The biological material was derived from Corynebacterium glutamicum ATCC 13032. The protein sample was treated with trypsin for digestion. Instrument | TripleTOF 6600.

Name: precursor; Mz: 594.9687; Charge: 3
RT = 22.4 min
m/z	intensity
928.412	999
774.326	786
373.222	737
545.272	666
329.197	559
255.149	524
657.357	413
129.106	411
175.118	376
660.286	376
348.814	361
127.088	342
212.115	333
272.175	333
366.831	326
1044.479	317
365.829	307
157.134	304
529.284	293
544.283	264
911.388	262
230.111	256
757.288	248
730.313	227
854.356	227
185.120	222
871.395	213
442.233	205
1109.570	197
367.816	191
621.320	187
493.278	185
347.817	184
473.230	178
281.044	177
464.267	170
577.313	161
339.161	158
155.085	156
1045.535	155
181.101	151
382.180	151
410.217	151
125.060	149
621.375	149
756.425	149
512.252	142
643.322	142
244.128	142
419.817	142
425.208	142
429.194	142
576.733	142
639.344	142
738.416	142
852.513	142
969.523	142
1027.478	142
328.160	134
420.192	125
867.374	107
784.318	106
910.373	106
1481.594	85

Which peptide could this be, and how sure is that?
LADKTQVVGPNDGDTPR, 0.99

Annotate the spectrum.
928.412 y9, 774.326 y7, 373.222 y3, 545.272 y5, 255.149 y2-NH3, 657.357 b6, 175.118 y1, 660.286 y6, 272.175 y2, 157.134 a2, 911.388 y9-NH3, 854.356 y8-NH3, 871.395 y8, 756.425 b7, 244.128 internal DK, 639.344 b6-H2O, 738.416 b7-H2O, 1027.478 y10

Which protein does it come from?
Deoxyguanosinetriphosphate triphosphohydrolase-like protein (dgt, Q8NND1), residues 49 to 65.

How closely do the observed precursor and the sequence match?
Computed m/z 594.9709, giving -3.7 ppm error.

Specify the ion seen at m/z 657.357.
The peak at m/z 657.357 is assigned to b6, which represents the first 6 residues (LADKTQ), charge 1+.

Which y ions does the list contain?
y1, y2, y3, y5, y6, y7, y8, y9 and y10.